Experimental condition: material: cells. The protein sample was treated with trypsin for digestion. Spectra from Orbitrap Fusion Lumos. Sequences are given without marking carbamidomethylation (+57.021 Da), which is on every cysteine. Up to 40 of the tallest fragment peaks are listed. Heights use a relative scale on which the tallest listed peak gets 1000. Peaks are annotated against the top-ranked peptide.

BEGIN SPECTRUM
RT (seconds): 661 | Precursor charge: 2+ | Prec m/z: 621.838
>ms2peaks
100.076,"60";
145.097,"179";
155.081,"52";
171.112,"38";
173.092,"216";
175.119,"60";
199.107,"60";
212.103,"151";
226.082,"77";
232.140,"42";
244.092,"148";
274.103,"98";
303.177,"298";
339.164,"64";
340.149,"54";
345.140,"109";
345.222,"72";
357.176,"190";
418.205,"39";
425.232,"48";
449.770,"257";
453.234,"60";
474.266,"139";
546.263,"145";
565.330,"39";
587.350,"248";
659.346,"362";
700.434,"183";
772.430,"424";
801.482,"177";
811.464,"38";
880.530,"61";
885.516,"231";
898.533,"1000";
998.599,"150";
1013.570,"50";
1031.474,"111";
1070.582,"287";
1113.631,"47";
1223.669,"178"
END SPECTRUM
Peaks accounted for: 175.119 (y1) | 232.140 (y2) | 345.222 (y3) | 474.266 (y4) | 587.350 (y5) | 700.434 (y6) | 801.482 (y7) | 898.533 (y8) | 449.770 (y8(2+)) | 1013.570 (y9) | 1070.582 (y10) | 173.092 (b2) | 345.140 (b4) | 880.530 (y8-H2O) | 155.081 (b2-H2O) | 212.103 (b3-H2O) | 145.097 (a2) | 171.112 (internal LG) | 199.107 (internal PT) | 274.103 (internal TGD)
Interpretation: ATGDPTLLELGR 99%
Chemical formula: C53H91N15O19
Monoisotopic mass: 1241.6616 Da
Backbone bonds with an ion: 10 of 11
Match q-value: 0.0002
Residues whose order the peaks leave open: A1-T2
Probably co-isolated: QDLLLLQDQR, 2+, precursor 621.35. Ions: 244.092 (b2) | 303.177 (y2) | 357.176 (b3) | 418.205 (y3) | 546.263 (y4) | 659.346 (y5) | 772.430 (y6) | 885.516 (y7) | 998.599 (y8) | 1113.631 (y9)